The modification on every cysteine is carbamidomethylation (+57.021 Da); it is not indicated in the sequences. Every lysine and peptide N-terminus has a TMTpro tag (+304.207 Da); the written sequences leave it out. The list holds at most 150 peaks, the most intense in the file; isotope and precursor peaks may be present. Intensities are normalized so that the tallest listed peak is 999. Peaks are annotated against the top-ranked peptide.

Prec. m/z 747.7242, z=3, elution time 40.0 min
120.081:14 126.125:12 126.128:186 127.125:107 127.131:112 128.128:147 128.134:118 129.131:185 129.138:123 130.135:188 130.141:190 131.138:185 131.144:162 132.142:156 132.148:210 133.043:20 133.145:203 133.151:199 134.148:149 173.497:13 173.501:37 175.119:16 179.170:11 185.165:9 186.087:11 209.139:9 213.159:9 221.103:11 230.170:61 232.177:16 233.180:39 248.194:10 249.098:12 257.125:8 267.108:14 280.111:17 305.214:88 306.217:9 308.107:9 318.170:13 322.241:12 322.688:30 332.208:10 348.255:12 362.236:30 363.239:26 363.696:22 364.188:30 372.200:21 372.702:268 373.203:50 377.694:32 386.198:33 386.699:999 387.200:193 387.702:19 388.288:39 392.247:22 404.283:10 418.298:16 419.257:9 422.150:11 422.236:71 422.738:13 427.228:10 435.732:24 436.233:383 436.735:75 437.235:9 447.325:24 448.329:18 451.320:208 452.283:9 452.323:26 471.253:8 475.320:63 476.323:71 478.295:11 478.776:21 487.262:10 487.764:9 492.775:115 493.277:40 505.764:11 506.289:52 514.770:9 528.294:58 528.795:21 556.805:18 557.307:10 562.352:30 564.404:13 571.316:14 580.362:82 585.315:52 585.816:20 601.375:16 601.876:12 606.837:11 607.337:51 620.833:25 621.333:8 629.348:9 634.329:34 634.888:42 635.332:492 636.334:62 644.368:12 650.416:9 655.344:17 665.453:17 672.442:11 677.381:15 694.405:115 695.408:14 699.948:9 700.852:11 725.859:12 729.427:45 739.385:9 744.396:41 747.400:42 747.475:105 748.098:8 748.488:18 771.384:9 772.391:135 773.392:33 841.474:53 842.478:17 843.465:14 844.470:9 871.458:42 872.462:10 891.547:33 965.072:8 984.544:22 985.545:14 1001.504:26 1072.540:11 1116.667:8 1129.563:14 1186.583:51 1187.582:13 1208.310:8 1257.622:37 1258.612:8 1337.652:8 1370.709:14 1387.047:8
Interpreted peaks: 451.320 = y1, 580.362 = y2, 694.405 = y3, 841.474 = y4, 1001.504 = y5, 1072.540 = y6, 1129.563 = y7, 1186.583 = y8, 1257.622 = y9, 1370.709 = y10, 392.247 = b1, 506.289 = b2, 635.332 = b3, 772.391 = b4, 386.699 = b4(2+), 871.458 = b5, 436.233 = b5(2+), 984.544 = b6, 492.775 = b6(2+), 528.294 = b7(2+), 556.805 = b8(2+), 585.315 = b9(2+), 620.833 = b10(2+), 700.852 = b11(2+), 562.352 = y2-H2O, 677.381 = y3-NH3, 377.694 = b4-H2O(2+), 427.228 = b5-H2O(2+), 478.295 = a2, 607.337 = a3, 744.396 = a4, 843.465 = a5, 185.165 = internal VL-CO, 186.087 = internal AGG, 213.159 = internal VL, 249.098 = internal EH-H2O, 257.125 = internal AGGA, 267.108 = internal EH, 280.111 = internal CF-CO, 308.107 = internal CF, 422.150 = internal CFN, 120.081 = imm(F), 133.043 = imm(C(cam)), 305.214 = cleaved tag, 126.125 = tag reporter, 126.128 = tag reporter, 127.125 = tag reporter, 127.131 = tag reporter, 128.128 = tag reporter, 128.134 = tag reporter, 129.131 = tag reporter, 129.138 = tag reporter, 130.135 = tag reporter, 130.141 = tag reporter, 131.138 = tag reporter, 131.144 = tag reporter, 132.142 = tag reporter, 132.148 = tag reporter, 133.145 = tag reporter, 133.151 = tag reporter, 134.148 = tag reporter, 306.217 = cleaved tag M+1, 387.200 = b4(2+) M+1, 387.702 = b4(2+) M+2, 436.735 = b5(2+) M+1, 437.235 = b5(2+) M+2, 452.323 = y1 M+1, 493.277 = b6(2+) M+1, 528.795 = b7(2+) M+1, 557.307 = b8(2+) M+1, 585.816 = b9(2+) M+1, 621.333 = b10(2+) M+1, 636.334 = b3 M+1, 695.408 = y3 M+1, 773.392 = b4 M+1, 842.478 = y4 M+1, 844.470 = a5 M+1, 872.462 = b5 M+1, 985.545 = b6 M+1, 1187.582 = y8 M+1
Best candidate: SNEHVLAGGACFNEK, near certain
Chemical formula: C84[13C]14H155N23[15N]4O30S
Precursor error: +0.1 ppm
Explained intensity: 79%
Bond coverage: 14 of 14
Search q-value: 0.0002
From protein: Zinc finger FYVE domain-containing protein (Zfyve9, A6JYW0)
Measured neutral mass: 2240.151 Da
Stretches of unproven order: none

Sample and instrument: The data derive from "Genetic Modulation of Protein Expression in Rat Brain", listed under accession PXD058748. The specimen is from Rattus norvegicus. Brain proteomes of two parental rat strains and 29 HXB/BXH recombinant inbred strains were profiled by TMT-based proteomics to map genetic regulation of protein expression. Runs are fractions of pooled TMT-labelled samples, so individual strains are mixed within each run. The sample: material: whole brain. Proteins were subjected to digestion with trypsin. The mass spectrometer used was Orbitrap Fusion, with HCD as the fragmentation method.